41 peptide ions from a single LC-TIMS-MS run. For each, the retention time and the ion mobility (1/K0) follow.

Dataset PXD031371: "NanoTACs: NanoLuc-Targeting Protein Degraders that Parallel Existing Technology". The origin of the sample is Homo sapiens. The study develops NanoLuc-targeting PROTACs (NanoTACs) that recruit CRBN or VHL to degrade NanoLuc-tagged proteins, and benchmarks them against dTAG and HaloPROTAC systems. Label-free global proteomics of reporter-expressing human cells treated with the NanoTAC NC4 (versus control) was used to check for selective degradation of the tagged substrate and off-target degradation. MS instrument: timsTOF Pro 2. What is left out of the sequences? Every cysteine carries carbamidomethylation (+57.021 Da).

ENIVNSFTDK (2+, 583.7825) RT 61.3 min; 1/K0 = 0.879
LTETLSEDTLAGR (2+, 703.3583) RT 64.2 min; 1/K0 = 0.961
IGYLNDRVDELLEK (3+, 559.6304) RT 86.3 min; 1/K0 = 0.794
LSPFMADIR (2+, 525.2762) RT 76.9 min; 1/K0 = 0.833
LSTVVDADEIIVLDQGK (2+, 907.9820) RT 95.5 min; 1/K0 = 1.103
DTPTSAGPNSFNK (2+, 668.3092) RT 42.6 min; 1/K0 = 0.907
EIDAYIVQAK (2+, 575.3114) RT 63.9 min; 1/K0 = 0.874
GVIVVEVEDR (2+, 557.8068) RT 62.3 min; 1/K0 = 0.880
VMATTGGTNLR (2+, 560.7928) RT 39.8 min; 1/K0 = 0.859
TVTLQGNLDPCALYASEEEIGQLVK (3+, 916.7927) RT 108.7 min; 1/K0 = 1.097
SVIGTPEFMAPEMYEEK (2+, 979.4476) RT 93.9 min; 1/K0 = 1.127
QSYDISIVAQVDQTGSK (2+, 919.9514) RT 82.2 min; 1/K0 = 1.085
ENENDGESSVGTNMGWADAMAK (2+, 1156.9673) RT 80.9 min; 1/K0 = 1.198
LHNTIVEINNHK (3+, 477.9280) RT 38.3 min; 1/K0 = 0.781
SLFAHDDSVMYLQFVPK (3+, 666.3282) RT 99.5 min; 1/K0 = 0.926
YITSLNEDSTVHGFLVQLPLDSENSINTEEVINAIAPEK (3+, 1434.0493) RT 111.5 min; 1/K0 = 1.239
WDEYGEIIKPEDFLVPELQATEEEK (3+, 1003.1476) RT 108.1 min; 1/K0 = 1.021
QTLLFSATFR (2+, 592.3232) RT 86.8 min; 1/K0 = 0.887
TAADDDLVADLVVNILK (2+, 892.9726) RT 117.8 min; 1/K0 = 1.112
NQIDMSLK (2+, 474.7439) RT 50.2 min; 1/K0 = 0.805
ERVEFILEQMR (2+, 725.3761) RT 80.1 min; 1/K0 = 0.968
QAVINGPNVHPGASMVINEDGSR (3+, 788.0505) RT 69.2 min; 1/K0 = 0.918
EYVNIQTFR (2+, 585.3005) RT 69.0 min; 1/K0 = 0.883
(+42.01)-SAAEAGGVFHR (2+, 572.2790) RT 53.7 min; 1/K0 = 0.894
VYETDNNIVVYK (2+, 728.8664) RT 61.3 min; 1/K0 = 0.987
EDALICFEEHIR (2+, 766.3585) RT 85.5 min; 1/K0 = 1.017
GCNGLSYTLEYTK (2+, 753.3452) RT 69.2 min; 1/K0 = 0.989
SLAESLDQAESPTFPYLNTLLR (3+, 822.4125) RT 109.8 min; 1/K0 = 0.933
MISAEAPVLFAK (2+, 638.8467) RT 83.3 min; 1/K0 = 0.921
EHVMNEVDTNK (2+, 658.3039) RT 15.3 min; 1/K0 = 0.899
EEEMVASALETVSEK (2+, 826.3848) RT 84.5 min; 1/K0 = 1.041
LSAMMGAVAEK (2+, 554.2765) RT 55.1 min; 1/K0 = 0.854
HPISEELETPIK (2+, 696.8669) RT 57.0 min; 1/K0 = 0.951
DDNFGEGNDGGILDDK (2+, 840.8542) RT 71.4 min; 1/K0 = 1.034
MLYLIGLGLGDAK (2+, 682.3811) RT 102.6 min; 1/K0 = 0.989
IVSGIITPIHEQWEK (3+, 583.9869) RT 77.9 min; 1/K0 = 0.864
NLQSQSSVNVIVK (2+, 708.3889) RT 57.0 min; 1/K0 = 0.975
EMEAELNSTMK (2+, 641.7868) RT 52.9 min; 1/K0 = 0.898
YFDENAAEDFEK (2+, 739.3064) RT 70.1 min; 1/K0 = 0.973
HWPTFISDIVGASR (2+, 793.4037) RT 97.1 min; 1/K0 = 1.033
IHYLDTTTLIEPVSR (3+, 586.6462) RT 82.3 min; 1/K0 = 0.800